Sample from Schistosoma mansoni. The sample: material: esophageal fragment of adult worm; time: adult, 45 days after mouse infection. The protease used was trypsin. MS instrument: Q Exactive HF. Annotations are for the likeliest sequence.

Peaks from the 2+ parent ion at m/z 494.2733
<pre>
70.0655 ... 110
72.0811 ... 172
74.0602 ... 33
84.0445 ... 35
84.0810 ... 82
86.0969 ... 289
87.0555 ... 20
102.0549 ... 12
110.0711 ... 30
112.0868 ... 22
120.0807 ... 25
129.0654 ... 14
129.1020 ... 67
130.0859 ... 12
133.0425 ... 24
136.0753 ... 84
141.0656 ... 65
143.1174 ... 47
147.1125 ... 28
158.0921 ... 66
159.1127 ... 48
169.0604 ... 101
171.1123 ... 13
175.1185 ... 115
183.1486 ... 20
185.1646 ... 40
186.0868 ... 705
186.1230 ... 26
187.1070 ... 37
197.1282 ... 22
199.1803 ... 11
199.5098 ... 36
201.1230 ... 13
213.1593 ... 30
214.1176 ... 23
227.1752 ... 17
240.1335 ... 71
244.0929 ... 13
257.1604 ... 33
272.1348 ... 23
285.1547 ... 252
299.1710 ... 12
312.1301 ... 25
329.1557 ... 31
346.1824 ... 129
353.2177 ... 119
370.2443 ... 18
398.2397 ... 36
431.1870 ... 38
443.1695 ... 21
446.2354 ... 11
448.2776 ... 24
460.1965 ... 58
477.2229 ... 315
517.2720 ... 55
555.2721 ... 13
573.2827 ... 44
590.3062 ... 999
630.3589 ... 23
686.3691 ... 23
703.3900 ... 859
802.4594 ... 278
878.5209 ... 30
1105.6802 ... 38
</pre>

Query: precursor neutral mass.
The neutral mass is 986.532 Da, from (m/z − 1.00728) × 2.

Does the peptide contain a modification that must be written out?
Negative.

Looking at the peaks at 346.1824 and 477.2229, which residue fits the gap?
gap=131.0405; residue=methionine (M); residue mass=131.0405

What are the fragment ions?
ion	m/z
y(1)	175.1185
y(3)	346.1824
y(4)	477.2229
y(5)	590.3062
y(6)	703.3900
y(7)	802.4594
b(2)	186.0868
b(3)	285.1547
b(4)	398.2397
y(2)-NH3	272.1348
y(3)-NH3	329.1557
y(4)-NH3	460.1965
y(5)-NH3	573.2827
y(6)-NH3	686.3691
b(2)-NH3	169.0604
a(2)	158.0921
a(3)	257.1604
a(4)	370.2443
int VI-CO	185.1646
int NV-CO	186.1230
int IL-CO	199.1803
int VI	213.1593
int NV	214.1176
int IL	227.1752
Imm-V	72.0811
Imm-L/I	86.0969
Imm-N	87.0555
Imm-R-NH3	112.0868

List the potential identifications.
ANVILMGNR
Chance of being right: 99%

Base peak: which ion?
m/z 590.3062 is y(5): the last 5 residues (LMGNR), charge 1+.

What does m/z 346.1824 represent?
The peak at m/z 346.1824 is y(3): the last 3 residues (GNR), charge 1+.

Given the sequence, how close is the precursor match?
Against the calculated m/z of 494.2738, the error is -1.1 ppm.

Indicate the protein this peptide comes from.
Putative universal stress protein (G4VIW9), residues 118 to 126.